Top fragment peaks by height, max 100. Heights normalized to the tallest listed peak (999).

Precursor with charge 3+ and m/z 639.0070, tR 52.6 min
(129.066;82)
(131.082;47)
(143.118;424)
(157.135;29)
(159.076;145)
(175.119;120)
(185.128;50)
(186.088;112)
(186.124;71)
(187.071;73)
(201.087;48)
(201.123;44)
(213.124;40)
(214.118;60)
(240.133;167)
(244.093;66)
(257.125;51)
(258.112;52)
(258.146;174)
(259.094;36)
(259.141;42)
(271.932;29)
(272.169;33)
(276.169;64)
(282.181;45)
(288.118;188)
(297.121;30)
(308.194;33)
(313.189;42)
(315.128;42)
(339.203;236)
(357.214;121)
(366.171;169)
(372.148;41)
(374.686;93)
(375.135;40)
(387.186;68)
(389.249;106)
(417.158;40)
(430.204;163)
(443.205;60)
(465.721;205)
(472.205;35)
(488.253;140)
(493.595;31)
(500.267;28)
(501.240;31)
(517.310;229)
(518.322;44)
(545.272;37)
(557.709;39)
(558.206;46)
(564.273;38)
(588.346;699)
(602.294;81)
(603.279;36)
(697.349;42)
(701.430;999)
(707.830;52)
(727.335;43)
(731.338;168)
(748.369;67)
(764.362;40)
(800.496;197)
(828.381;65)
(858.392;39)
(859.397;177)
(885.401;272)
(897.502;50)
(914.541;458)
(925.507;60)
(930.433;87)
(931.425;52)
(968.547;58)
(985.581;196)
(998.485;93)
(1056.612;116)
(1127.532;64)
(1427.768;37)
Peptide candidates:
- (+57.02)-ISVMGGEQAANVLAQITR (70%)
Fragment ions: a1 = 143.118; internal-LA-CO = 157.135; internal-GE-CO = 159.076; y1 = 175.119; internal-LA = 185.128; internal-AN = 186.088; y3-H2O^2+ = 186.124; internal-GE = 187.071; internal-NV = 214.118; b2-H2O = 240.133; internal-GGE = 244.093; internal-AAN = 257.125; b2 = 258.146; y2-NH3 = 259.141; y2 = 276.169; internal-GEQ-H2O = 297.121; internal-LAQ = 313.189; internal-GEQ = 315.128; b3-H2O = 339.203; b3 = 357.214; internal-GGEQ = 372.148; internal-MGGE = 375.135; y3 = 389.249; b4 = 488.253; y4 = 517.310; b5 = 545.272; y5 = 588.346; b6 = 602.294; y6 = 701.430; b7 = 731.338; y7 = 800.496; b8 = 859.397; y8-NH3 = 897.502; y8 = 914.541; b9 = 930.433; y9-NH3 = 968.547; y9 = 985.581; y10 = 1056.612; y14 = 1427.768

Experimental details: The study's record names Legionella pneumophila subsp. pneumophila and Legionella pneumophila subsp. pneumophila str. Philadelphia 1. Conditions of this sample: strain: Philadelphia 1 (ATCC 33152); extract: StrepXT affinity purification, SDS-PAGE gel band. Protease used: trypsin. Run on Orbitrap Exploris 240.